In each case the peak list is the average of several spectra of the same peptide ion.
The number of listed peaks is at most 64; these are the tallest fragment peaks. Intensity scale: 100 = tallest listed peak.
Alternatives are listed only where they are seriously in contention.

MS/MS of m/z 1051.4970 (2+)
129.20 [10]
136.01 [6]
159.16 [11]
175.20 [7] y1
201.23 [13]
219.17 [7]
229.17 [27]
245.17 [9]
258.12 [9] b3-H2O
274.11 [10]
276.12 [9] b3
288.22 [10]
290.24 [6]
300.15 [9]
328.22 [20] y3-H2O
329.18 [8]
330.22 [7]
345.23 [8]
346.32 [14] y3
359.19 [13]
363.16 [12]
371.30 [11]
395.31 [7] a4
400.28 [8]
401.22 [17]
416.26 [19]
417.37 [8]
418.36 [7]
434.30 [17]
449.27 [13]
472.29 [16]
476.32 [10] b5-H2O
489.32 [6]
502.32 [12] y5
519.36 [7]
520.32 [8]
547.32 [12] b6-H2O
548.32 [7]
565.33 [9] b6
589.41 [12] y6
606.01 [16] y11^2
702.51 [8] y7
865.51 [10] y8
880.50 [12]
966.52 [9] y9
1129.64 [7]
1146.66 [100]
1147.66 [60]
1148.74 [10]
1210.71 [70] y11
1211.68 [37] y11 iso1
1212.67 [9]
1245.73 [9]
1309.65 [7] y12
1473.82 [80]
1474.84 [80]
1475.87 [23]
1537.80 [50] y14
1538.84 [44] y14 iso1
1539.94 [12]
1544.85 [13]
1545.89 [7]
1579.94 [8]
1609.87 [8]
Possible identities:
1. MGSFAAPMVPM(ox)TYISGVGNR (98%)
PTMs: oxidation on M11
Chemical formula: C91H144N24O27S3

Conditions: The biological source of the sample is Zea mays. Spectra were acquired by HCD fragmentation. Fragment masses are of low resolution, good to about 0.5 m/z.